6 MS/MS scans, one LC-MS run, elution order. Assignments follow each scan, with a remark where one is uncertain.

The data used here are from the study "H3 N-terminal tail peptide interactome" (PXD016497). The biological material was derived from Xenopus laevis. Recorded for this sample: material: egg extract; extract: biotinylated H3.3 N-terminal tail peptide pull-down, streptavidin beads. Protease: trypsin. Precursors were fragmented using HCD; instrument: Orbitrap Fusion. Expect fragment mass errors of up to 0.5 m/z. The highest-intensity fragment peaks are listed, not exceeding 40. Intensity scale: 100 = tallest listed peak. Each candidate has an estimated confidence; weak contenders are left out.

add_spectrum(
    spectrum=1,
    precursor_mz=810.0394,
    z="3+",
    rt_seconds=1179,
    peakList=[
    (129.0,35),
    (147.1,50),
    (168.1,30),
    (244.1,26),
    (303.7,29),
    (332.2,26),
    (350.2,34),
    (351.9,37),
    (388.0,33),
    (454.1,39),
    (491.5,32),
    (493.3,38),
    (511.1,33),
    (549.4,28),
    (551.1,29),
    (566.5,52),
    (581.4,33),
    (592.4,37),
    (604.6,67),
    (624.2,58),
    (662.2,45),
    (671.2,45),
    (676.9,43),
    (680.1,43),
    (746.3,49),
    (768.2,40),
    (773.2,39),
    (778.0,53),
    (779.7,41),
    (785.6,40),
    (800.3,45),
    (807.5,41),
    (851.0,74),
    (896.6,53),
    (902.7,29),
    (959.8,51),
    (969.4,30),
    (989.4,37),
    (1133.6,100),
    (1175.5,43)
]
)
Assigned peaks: no assignments
Best hit: no reliable match

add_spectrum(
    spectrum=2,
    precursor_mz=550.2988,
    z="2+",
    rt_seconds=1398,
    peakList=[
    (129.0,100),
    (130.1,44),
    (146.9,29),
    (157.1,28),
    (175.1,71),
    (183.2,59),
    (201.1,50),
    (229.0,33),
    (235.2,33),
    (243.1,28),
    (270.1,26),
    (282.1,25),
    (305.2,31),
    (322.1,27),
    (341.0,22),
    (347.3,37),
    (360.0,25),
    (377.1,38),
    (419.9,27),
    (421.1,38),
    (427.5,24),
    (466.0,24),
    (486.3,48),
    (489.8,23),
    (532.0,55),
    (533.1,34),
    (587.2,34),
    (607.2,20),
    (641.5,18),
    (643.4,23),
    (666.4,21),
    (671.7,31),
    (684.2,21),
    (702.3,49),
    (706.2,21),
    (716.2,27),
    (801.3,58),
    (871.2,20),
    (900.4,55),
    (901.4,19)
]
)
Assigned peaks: no assignments
Best hit: no confident match

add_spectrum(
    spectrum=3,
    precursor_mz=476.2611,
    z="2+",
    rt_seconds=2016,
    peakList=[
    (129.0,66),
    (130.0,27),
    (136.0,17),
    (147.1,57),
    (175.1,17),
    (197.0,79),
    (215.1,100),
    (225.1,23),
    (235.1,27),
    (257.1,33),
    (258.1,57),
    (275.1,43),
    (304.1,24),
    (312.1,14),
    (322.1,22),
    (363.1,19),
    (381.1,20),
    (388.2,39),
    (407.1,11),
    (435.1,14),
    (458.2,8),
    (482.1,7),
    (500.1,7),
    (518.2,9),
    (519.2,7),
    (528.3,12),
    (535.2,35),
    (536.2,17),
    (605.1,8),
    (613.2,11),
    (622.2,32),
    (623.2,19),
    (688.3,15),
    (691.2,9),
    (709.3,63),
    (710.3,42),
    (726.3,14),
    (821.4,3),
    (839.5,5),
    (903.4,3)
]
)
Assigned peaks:
147.1  y(1) +K
275.1  y(2) +Q
388.2  y(3) +I
535.2  y(4) +F
622.2  y(5) +S
709.3  y(6) +S
129.0  y(1)-H2O
257.1  y(2)-H2O
258.1  y(2)-NH3
518.2  y(4)-NH3
691.2  y(6)-H2O
225.1  b(2)-H2O
312.1  b(3)-H2O
215.1  a(2)
Best hit: ELSSFIQK - secure, 98%
Explained intensity: 56%; Cleavages seen: 6 of 7; Source protein: Vitamin D-binding protein (GC, Q3MHN5)

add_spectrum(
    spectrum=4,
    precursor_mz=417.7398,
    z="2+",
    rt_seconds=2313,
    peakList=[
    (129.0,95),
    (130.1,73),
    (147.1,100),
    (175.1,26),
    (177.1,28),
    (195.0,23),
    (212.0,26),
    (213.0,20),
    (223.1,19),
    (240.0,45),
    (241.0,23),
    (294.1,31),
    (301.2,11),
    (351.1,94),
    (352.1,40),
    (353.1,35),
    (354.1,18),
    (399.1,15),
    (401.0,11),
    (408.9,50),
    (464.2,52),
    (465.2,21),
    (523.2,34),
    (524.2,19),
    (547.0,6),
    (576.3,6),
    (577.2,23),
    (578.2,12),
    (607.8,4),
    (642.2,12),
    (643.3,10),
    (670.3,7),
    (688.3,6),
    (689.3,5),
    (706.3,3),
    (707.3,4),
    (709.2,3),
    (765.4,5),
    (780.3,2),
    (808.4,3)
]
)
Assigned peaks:
147.1  y(1) +K
294.1  y(2) +F
351.1  y(3) +G
464.2  y(4) +L
577.2  y(5) +L
706.3  y(6) +E
688.3  b(6)
129.0  y(1)-H2O
240.0  b(2)-H2O
523.2  b(5)-H2O
670.3  b(6)-H2O
408.9  p-H2O^2+
465.2  y(4) isotope
Best hit: QELLGFK - secure, 98%
Explained intensity: 55%; Cleavages seen: 6 of 6; Source protein: Sorting nexin (snx5.S, A0A1L8G1U3)

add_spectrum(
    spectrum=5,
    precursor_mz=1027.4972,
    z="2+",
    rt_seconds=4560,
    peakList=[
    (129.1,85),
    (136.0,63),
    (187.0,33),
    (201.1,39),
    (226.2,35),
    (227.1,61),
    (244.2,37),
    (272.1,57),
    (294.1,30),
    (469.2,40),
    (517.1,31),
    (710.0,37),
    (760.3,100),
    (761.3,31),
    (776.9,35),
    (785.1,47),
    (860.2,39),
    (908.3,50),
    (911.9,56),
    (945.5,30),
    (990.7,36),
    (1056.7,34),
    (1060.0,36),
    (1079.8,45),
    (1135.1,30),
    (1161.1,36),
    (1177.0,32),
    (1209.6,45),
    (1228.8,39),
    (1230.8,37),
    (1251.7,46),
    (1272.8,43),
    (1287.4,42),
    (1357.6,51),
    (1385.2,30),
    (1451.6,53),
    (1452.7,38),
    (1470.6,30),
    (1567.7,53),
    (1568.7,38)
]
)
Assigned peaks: no assignments
Best hit: none found

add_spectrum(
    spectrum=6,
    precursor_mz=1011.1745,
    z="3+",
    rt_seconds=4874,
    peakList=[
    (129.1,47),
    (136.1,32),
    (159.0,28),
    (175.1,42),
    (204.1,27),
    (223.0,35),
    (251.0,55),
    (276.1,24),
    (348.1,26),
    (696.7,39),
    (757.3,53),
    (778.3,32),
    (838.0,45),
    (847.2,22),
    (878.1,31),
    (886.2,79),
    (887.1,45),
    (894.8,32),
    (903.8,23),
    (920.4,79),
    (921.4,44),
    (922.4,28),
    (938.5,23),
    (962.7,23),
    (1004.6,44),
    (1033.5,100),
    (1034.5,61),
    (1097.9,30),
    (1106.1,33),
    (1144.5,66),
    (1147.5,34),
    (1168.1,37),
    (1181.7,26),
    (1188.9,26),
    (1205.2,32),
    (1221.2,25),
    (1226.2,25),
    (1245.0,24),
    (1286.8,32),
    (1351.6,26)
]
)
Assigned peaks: no assignments
Best hit: no confident match